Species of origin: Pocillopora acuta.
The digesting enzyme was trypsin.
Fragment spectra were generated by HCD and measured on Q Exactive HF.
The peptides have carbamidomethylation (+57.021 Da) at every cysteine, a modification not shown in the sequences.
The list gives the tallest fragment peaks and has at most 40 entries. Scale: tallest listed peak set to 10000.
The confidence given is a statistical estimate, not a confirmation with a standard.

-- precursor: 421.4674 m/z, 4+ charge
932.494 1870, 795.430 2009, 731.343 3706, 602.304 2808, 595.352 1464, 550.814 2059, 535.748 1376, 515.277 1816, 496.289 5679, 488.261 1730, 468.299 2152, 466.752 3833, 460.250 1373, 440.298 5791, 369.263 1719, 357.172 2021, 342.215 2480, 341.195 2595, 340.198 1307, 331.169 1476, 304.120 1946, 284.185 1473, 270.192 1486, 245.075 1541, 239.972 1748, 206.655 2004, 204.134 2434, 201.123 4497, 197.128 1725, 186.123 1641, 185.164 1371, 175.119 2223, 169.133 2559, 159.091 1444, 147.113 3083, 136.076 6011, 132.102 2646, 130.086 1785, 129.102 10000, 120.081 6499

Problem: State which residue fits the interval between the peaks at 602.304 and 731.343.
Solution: The match is glutamate (E): gap 129.039, residue mass 129.043.

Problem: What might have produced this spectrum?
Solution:
1. GKGVPGVEDLENFHGK (confident, 99%)

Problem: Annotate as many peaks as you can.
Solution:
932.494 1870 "none", 795.430 2009 "none", 731.343 3706 "y6", 602.304 2808 "y5", 595.352 1464 "b7", 550.814 2059 "none", 535.748 1376 "y9-H2O++", 515.277 1816 "none", 496.289 5679 "b6", 488.261 1730 "y4", 468.299 2152 "none", 466.752 3833 "none", 460.250 1373 "none", 440.298 5791 "none", 369.263 1719 "none", 357.172 2021 "y6-H2O++", 342.215 2480 "b4", 341.195 2595 "y3", 340.198 1307 "none", 331.169 1476 "none", 304.120 1946 "none", 284.185 1473 "none", 270.192 1486 "none", 245.075 1541 "none", 239.972 1748 "none", 206.655 2004 "none", 204.134 2434 "y2", 201.123 4497 "none", 197.128 1725 "none", 186.123 1641 "b2", 185.164 1371 "none", 175.119 2223 "none", 169.133 2559 "none", 159.091 1444 "none", 147.113 3083 "y1", 136.076 6011 "none", 132.102 2646 "none", 130.086 1785 "y1-NH3", 129.102 10000 "y1-H2O", 120.081 6499 "imm(F)"

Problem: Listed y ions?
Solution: y1, y2, y3, y4, y5 and y6.

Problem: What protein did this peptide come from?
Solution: Transketolase (pdam_00003282, A0A3M6TIH2, Pocillopora damicornis), residues 249 to 264 (not unique: other genes encoding it, 1).